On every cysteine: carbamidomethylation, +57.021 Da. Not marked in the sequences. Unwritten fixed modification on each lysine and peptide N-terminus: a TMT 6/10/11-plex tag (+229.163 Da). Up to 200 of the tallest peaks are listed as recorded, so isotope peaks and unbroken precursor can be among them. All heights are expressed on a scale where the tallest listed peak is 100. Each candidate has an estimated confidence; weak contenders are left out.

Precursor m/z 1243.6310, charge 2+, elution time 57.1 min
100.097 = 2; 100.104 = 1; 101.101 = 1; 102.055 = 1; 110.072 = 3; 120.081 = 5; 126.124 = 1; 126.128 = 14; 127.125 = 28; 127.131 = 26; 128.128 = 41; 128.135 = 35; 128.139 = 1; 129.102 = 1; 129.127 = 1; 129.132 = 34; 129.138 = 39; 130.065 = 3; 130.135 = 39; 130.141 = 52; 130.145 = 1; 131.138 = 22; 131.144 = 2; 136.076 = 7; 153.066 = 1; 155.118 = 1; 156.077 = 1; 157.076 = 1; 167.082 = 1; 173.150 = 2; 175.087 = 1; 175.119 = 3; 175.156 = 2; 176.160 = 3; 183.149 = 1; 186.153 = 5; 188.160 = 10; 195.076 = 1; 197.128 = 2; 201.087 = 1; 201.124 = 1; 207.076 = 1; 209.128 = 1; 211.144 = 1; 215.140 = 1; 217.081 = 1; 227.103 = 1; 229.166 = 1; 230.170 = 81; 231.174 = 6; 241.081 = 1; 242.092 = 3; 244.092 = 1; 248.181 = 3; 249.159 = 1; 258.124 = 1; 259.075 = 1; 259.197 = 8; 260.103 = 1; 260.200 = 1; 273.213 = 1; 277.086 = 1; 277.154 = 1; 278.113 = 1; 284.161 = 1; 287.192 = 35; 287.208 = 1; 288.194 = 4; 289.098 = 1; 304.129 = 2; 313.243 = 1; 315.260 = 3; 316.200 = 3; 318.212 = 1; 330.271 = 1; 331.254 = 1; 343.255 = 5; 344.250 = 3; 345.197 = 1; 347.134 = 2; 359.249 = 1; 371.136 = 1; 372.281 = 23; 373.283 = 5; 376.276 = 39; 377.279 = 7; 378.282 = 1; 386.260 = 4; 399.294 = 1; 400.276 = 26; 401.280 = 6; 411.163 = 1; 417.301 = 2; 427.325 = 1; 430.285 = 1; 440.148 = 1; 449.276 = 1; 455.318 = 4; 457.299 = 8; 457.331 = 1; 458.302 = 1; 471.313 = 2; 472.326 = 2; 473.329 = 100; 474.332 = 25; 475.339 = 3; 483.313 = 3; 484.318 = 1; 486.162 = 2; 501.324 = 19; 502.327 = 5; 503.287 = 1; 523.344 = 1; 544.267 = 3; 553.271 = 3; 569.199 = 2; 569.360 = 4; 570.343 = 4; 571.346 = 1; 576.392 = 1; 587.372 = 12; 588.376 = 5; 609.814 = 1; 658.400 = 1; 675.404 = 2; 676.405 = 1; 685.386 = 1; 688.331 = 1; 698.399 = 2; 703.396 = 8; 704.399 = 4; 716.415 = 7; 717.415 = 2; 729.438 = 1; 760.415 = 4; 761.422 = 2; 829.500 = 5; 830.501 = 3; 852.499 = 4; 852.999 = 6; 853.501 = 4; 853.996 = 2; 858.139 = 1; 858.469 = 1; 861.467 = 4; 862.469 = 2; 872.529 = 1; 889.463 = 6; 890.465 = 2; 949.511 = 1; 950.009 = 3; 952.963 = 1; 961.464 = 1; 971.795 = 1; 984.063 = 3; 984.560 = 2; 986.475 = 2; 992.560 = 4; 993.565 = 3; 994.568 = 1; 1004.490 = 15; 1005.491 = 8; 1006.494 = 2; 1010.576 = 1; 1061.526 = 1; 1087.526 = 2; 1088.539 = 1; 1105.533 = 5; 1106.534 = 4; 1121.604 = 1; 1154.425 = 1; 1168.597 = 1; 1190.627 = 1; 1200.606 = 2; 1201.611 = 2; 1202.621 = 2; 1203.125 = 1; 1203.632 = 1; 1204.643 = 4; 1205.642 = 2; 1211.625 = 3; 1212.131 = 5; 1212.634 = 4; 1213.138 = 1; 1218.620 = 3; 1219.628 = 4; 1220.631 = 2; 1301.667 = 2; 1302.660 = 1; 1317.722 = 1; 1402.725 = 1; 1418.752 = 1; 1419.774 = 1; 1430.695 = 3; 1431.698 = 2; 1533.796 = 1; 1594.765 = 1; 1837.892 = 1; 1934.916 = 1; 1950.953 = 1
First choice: GITW(ox)GEDTLM(ox)EYLENPK (confidence 0.90)
Mods: oxidation on W4 and oxidation on M10; Chemical formula: C105[13C]8H174N22[15N]2O36S; Precursor mass error: +0.9 ppm; Protein: Cytochrome c, somatic (Cycs, P62897); Taxon: Mus musculus; Neutral mass: 2485.247 Da; Stretches of unproven order: none
Matched peaks:
102.055	imm. E
126.124	reporter ion
126.128	reporter ion
127.125	reporter ion
127.131	reporter ion
128.128	reporter ion
128.135	reporter ion
128.139	reporter ion
129.127	reporter ion
129.132	reporter ion
129.138	reporter ion
130.135	reporter ion
130.141	reporter ion
130.145	reporter ion
131.138	reporter ion
131.144	reporter ion
136.076	imm. Y
197.128	internal IT-H2O
215.140	internal IT
217.081	internal DT
230.170	whole tag
231.174	whole tag isotope
244.092	internal EN
249.159	internal YL-CO
259.075	internal M(ox)E-H2O
259.197	a1
260.103	internal W(ox)G
260.200	a1 isotope
277.086	internal M(ox)E
277.154	internal YL
287.192	b1
288.194	b1 isotope
304.129	internal TW(ox)
359.249	y1-NH3
372.281	a2
373.283	a2 isotope
376.276	y1
377.279	y1 isotope
378.282	y1 2nd isotope
400.276	b2
401.280	b2 isotope
440.148	internal M(ox)EY
455.318	y2-H2O
473.329	y2
474.332	y2 isotope
475.339	y2 2nd isotope
483.313	b3-H2O
484.318	b3-H2O isotope
501.324	b3
502.327	b3 isotope
569.360	y3-H2O
570.343	y3-NH3
571.346	y3-NH3 isotope
587.372	y3
588.376	y3 isotope
675.404	a4
676.405	a4 isotope
685.386	b4-H2O
698.399	y4-H2O
703.396	b4
704.399	b4 isotope
716.415	y4
717.415	y4 isotope
760.415	b5
761.422	b5 isotope
829.500	y5
830.501	y5 isotope
861.467	a6
862.469	a6 isotope
889.463	b6
890.465	b6 isotope
986.475	b7-H2O
992.560	y6
993.565	y6 isotope
994.568	y6 2nd isotope
1004.490	b7
1005.491	b7 isotope
1006.494	b7 2nd isotope
1087.526	b8-H2O
1088.539	b8-H2O isotope
1105.533	b8
1106.534	b8 isotope
1121.604	y7
1190.627	a9
1200.606	b9-H2O
1201.611	b9-H2O isotope
1202.621	b9-H2O 2nd isotope
1203.632	b9-H2O 3rd isotope
1204.643	y8-CH4SO
1205.642	y8-CH4SO isotope
1211.625	p-CH4SO^2+
1212.131	p-CH4SO^2+ isotope
1212.634	p-CH4SO^2+ 2nd isotope
1213.138	p-CH4SO^2+ 3rd isotope
1218.620	b9
1219.628	b9 isotope
1220.631	b9 2nd isotope
1301.667	b10-CH4SO
1302.660	b10-CH4SO isotope
1317.722	y9-CH4SO
1430.695	b11-CH4SO
1431.698	b11-CH4SO isotope
1533.796	y11-CH4SO

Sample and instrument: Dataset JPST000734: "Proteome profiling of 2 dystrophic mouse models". Species of origin: Mus musculus. Sample conditions: strain: C57BL/6 background; material: tibialis anterior muscle; health: mixed: healthy and Duchenne muscular dystrophy models; time: 16 weeks of age; multiplexed genotypes: wild type, mdx, mdx52 (3 mice each); fraction: IEF fraction 19. Digestion of the proteins employed trypsin. Mass spectrometer: Q Exactive. Fragmentation method: HCD.